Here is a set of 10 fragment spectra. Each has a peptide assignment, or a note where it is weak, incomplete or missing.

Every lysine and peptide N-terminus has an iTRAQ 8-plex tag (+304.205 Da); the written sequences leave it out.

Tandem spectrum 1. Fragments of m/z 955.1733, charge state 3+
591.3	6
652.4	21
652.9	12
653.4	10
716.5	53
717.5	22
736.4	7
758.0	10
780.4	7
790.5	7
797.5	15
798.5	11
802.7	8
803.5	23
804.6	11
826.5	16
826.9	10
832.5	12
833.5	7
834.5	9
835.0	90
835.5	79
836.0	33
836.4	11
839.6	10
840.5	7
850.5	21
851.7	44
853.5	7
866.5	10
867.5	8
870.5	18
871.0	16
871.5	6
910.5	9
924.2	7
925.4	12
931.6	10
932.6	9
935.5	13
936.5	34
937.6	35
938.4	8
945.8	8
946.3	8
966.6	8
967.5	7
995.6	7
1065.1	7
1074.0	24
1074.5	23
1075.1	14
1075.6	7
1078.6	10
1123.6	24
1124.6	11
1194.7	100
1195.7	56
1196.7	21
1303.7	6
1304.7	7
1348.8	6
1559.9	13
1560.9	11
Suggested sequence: TQQGLYQAPGPNPQFQSPPAK at M+1
Assignment confidence: 0.80
Next best: another sequence or form (0.20)
Interpreted peaks: y9++ (652.4); y4 (716.5); y4 isotope (717.5); y11++ (758.0); b12++ (780.4); y5 (803.5); b5 (832.5); b5 isotope (833.5); y13++ (835.0); y14++ (870.5); y6 (931.6); b15++ (966.6); b6 (995.6); b17-H2O++ (1065.1); b17++ (1074.0); y7 (1078.6); b7 (1123.6); b7 isotope (1124.6); b8 (1194.7); b8 isotope (1195.7); y9 (1303.7); b10 (1348.8); b12 (1559.9); b12 isotope (1560.9)

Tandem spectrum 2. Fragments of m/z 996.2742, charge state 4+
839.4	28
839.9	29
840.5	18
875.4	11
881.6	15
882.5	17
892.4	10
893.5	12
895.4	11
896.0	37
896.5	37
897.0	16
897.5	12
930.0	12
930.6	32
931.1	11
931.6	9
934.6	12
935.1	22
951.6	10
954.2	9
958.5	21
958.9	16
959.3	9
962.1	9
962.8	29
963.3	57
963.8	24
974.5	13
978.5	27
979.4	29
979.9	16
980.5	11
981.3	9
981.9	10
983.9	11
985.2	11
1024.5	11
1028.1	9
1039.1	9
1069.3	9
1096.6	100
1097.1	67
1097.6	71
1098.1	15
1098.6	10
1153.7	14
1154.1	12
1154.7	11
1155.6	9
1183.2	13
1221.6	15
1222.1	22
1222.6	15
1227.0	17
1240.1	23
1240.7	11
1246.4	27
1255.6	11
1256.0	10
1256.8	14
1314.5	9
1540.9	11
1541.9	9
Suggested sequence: EQQNAFYEILHLPNLNEEQRNGFIQ(deam)SLK
Assignment confidence: 0.50
Next best: EQQNAFYEILHLPNLNEEQRN(deam)GFIQSLK (0.15); another sequence or form (0.35)
Interpreted peaks (top candidate): b11++ (839.4); b5 (875.4); y5 (893.5); b12++ (896.0); y16++ (1096.6); y18++ (1221.6); b8 (1314.5); b10 (1540.9); b10 isotope (1541.9)

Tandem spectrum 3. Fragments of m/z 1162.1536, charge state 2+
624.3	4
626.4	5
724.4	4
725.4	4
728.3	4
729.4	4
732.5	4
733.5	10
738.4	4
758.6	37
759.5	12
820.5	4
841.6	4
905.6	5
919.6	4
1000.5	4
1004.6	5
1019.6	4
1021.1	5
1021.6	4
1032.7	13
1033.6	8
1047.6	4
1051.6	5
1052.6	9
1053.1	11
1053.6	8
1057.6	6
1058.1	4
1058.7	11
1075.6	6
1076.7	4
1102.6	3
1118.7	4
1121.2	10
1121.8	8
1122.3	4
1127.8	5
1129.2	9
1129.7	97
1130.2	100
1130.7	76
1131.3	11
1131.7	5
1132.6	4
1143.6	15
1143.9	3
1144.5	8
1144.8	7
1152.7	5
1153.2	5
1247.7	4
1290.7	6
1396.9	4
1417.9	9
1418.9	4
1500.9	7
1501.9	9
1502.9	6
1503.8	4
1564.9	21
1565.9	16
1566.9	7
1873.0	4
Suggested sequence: TREELVSQGIM(ox)PPLK at M+1
Assignment confidence: 0.70
Next best: another sequence or form (0.30)
Interpreted peaks: y4 (758.6); y4 isotope (759.5); b4 (820.5); a6 (1004.6); b6 (1032.7); b6 isotope (1033.6); y7-NH3 (1058.7); y7 (1075.6); y7 isotope (1076.7); b7-NH3 (1102.6); precursor-H2O++ (1152.7); b8 (1247.7); y9 (1290.7); b10 (1417.9); b10 isotope (1418.9); b11 (1564.9); b11 isotope (1565.9)

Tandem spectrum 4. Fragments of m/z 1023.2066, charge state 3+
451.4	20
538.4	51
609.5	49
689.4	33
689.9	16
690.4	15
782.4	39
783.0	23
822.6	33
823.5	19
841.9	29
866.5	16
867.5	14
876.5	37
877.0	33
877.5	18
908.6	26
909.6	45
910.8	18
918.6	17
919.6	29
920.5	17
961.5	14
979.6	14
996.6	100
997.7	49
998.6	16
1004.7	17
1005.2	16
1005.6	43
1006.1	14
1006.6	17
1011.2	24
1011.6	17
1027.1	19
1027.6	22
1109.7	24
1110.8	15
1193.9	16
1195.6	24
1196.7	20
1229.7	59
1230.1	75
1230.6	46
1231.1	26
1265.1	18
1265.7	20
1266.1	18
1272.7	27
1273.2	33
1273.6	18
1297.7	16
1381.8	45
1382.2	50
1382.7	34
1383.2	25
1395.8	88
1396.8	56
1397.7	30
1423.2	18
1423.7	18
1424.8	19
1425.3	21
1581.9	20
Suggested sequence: MSGDLSSNVTVSVTSSTISSNVASK at M+1
Assignment confidence: 0.90
Next best: -
Modifications: only the fixed ones; Backbone bonds with an ion: 13 of 24; Protein's organism: Homo sapiens
Interpreted peaks: y1 (451.4); y2 (538.4); y3 (609.5); b13-H2O++ (782.4); y5 (822.6); y5 isotope (823.5); b14++ (841.9); b15-H2O++ (876.5); y6 (909.6); b17++ or y7-NH3 (979.6); y7 (996.6); y7 isotope (997.7); b18-H2O++ (1027.1); y8 (1109.7); y8 isotope (1110.8); b9 (1195.6); b9 isotope (1196.7); b22++ (1229.7); b23++ (1265.1); y23++ (1272.7); y10 (1297.7); b11 (1395.8); b11 isotope (1396.8); b13 (1581.9)

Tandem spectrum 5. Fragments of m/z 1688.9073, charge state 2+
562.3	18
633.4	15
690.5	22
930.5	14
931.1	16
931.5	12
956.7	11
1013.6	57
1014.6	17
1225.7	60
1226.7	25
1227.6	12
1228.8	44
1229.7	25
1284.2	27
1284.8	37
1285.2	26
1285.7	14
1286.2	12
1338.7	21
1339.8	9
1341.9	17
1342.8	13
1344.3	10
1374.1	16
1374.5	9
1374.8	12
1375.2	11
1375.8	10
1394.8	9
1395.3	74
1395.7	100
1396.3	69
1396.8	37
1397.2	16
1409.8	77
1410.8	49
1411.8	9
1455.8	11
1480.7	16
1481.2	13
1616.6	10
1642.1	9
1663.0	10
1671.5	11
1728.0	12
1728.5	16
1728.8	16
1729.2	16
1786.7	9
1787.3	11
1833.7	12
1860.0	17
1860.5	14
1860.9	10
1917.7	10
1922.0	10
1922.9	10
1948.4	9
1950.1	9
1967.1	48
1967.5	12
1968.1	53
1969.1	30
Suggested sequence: QEAGPPEPDLAPSSQLLLGSQ(deam)GTSFLK
Assignment confidence: 0.60
Next best: QEAGPPEPDLAPSSQLLLGSQGTSFLK at M+1 (0.20); QEAGPPEPDLAPSSQ(deam)LLLGSQGTSFLK (0.05); another sequence or form (0.15)
Protein's organism: Mus musculus
Interpreted peaks (top candidate): b2 (562.3); b3 (633.4); b4 (690.5); y6 (956.7); b7 (1013.6); b7 isotope (1014.6); b9 (1225.7); b9 isotope (1226.7); y9 (1229.7); b10 (1338.7); b10 isotope (1339.8); y10 (1342.8); y23++ (1344.3); b11 (1409.8); b11 isotope (1410.8); y11 (1455.8); b16 (1922.0); b16 isotope (1922.9); y16-H2O (1950.1); y16 (1968.1); y16 isotope (1969.1)

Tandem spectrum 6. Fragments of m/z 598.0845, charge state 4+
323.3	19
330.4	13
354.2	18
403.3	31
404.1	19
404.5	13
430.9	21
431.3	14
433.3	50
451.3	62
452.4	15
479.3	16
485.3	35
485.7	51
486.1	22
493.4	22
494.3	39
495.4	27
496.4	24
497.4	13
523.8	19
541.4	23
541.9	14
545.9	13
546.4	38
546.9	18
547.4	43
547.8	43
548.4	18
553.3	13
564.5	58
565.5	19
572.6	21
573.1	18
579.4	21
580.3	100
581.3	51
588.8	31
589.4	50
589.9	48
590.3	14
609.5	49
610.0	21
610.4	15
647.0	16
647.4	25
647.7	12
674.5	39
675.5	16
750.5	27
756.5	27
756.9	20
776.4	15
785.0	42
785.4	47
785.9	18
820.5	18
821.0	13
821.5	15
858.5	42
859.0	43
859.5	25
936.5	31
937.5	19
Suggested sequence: GALQFN(deam)SHTLHQWLK
Assignment confidence: 0.70
Next best: GALQFNSHTLHQ(deam)WLK (0.20)
Protein's organism: Mus musculus
Interpreted peaks (top candidate): b2 (433.3); y1 (451.3); y1 isotope (452.4); y9+++ (485.7); b3 (546.4); b12+++ or y2-NH3 (547.4); y2 (564.5); y2 isotope (565.5); b4 (674.5); b4 isotope (675.5); y3 (750.5); b11++ (756.5); y10++ (785.0); b12++ (820.5); y11++ (858.5); b6 (936.5); b6 isotope (937.5)

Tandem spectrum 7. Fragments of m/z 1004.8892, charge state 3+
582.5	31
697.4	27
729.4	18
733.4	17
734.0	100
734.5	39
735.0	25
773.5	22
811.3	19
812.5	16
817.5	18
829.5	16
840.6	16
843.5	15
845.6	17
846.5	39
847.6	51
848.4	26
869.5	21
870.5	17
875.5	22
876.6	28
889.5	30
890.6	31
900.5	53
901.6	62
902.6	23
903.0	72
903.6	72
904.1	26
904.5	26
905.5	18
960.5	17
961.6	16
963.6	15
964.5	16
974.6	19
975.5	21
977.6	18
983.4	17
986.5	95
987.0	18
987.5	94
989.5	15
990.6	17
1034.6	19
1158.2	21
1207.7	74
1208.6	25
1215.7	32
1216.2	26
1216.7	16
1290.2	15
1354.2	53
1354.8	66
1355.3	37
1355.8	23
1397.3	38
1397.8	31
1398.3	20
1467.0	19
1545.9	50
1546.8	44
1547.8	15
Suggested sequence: QSSTALAAKPGALPANLDDMK at M+1
Assignment confidence: 0.90
Next best: -
Modifications: only the fixed ones; Backbone bonds with an ion: 10 of 20; Protein's organism: Mus musculus
Interpreted peaks: y2 (582.5); y3 (697.4); b9++ (734.0); y12++ or b10-H2O++ (773.5); b11++ (811.3); b12++ (846.5); b6-NH3 (875.5); b13++ (903.0); b7 (963.6); b15++ (987.0); y13++ (989.5); b8 (1034.6); b18++ (1158.2); y8 (1207.7); y8 isotope (1208.6); b19++ (1215.7); y20++ (1290.2); b9 (1467.0); y12 (1545.9); y12 isotope (1546.8)

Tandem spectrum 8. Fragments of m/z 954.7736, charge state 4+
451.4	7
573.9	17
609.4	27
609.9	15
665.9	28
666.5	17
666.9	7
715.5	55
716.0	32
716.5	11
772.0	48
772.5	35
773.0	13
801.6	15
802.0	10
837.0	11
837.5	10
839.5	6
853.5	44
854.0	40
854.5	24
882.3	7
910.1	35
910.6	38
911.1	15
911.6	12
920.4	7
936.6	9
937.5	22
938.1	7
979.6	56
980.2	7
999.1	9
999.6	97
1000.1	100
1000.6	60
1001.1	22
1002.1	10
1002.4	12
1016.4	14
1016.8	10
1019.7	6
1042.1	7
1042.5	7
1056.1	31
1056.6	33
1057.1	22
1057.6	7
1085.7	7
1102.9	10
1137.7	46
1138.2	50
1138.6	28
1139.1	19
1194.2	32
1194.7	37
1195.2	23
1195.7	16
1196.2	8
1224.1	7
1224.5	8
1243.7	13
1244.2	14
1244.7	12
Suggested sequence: GNPNTESAAALVIYLPEVAPHPVYFPALEK
Assignment confidence: 0.90
Next best: -
Modifications: only the fixed ones; Precursor mass error: -2.8 ppm; Backbone bonds with an ion: 8 of 29
Interpreted peaks: y1 (451.4); y11++ (801.6); y12++ (837.0); b15++ (910.1); y15++ (999.6); y16++ (1056.1); y17++ (1137.7); y18++ (1194.2); y19++ (1243.7)

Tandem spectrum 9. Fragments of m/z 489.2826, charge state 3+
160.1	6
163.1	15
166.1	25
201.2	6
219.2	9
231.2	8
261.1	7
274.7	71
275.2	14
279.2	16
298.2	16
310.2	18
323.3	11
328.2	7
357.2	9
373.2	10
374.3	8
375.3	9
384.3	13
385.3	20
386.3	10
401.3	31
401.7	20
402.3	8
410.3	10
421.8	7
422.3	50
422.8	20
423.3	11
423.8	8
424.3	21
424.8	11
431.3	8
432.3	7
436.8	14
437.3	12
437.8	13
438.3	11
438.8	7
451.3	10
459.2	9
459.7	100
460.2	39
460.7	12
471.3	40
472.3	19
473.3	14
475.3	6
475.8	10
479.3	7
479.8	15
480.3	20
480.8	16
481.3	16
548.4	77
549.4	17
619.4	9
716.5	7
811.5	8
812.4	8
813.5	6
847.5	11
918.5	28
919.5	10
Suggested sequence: LN(deam)DAQAPK
Assignment confidence: 0.55
Next best: LNDAQ(deam)APK (0.40)
Protein's organism: Staphylococcus aureus
Interpreted peaks (top candidate): y2++ (274.7); y3++ (310.2); b5++ (424.3); y1 (451.3); b6++ (459.7); y2 (548.4); y2 isotope (549.4); y3 (619.4); b5 (847.5); b6 (918.5); b6 isotope (919.5)

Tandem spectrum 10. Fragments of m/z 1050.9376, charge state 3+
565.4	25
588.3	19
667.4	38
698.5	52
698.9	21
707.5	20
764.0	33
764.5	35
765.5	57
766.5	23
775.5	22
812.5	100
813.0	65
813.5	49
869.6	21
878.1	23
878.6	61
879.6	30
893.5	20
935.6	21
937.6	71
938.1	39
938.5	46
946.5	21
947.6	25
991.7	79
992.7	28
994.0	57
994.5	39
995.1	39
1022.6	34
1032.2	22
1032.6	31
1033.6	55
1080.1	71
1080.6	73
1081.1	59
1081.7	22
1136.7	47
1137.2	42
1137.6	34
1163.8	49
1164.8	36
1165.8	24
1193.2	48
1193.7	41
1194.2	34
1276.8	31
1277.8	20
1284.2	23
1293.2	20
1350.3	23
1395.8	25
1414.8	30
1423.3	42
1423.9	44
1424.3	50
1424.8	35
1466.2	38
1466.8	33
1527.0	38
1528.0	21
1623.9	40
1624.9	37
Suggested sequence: KEREEDIDLHLGDILTVNK at M+1
Assignment confidence: 0.90
Next best: -
Modifications: only the fixed ones; Backbone bonds with an ion: 12 of 18; Protein's organism: Mus musculus
Interpreted peaks: y2 (565.4); y15+++ (667.4); b6++ or y10-H2O++ (698.5); y10++ (707.5); y11++ (764.0); y4 (765.5); y4 isotope (766.5); y13++ (878.1); y5 (878.6); y5 isotope (879.6); y14++ (935.6); b10++ (937.6); y6 (991.7); y6 isotope (992.7); b11++ (994.0); b12++ or b3 (1022.6); b13++ (1080.1); b14++ (1136.7); y8 (1163.8); y8 isotope (1164.8); b15++ (1193.2); y9 (1276.8); y9 isotope (1277.8); b17-H2O++ (1284.2); b17++ (1293.2); b18++ (1350.3); b6 (1395.8); y11 (1527.0); y11 isotope (1528.0); b8 (1623.9); b8 isotope (1624.9)

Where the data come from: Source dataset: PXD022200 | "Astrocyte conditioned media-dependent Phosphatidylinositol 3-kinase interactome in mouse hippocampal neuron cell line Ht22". Source organism: Mus musculus. The study asks which proteins bind neuronal PI3K in response to astrocyte-secreted signals. The protease here was trypsin. Data were collected with CID fragmentation on Orbitrap Fusion. The fragment scans are low resolution (about ±0.5 m/z).